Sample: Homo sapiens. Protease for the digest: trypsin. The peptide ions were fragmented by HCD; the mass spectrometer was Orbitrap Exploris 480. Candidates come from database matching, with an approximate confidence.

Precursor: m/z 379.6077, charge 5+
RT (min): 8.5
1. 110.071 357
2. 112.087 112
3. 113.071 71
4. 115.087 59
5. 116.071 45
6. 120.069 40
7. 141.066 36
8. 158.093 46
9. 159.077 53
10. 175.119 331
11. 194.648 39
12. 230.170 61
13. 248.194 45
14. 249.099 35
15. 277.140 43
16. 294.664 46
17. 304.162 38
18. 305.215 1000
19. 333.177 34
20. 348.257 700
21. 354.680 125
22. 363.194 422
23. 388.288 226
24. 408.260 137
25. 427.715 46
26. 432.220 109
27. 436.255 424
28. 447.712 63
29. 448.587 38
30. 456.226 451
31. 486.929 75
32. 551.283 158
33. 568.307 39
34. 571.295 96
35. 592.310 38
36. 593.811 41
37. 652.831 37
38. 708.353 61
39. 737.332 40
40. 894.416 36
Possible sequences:
- (+304.21)-MDK(+304.21)GEHRQER [99%]
Chemical formula: C66[13C]14H134N22[15N]4O24S | Calculated mass: 1893.0136 Da | Error: -6.1 ppm | Matched intensity: 71% | Cleavages seen: 9 of 9 | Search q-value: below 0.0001 | Taxon: Homo sapiens | Neutral mass: 1893.002 Da
Ions assigned: y1 at 175.119 | y2 at 304.162 | y3 at 432.220 | y4(2+) at 294.664 | y5(2+) at 363.194 | y6(2+) at 427.715 | y7(2+) at 456.226 | y8(3+) at 448.587 | y9(3+) at 486.929 | b1 at 436.255 | b2 at 551.283 | y1-NH3 at 158.093 | y4-NH3 at 571.295 | y5-NH3 at 708.353 | y5-NH3(2+) at 354.680 | y7-NH3 at 894.416 | y7-NH3(2+) at 447.712 | a1 at 408.260 | immonium H at 110.071 | immonium R-NH3 at 112.087 | intact tag at 305.215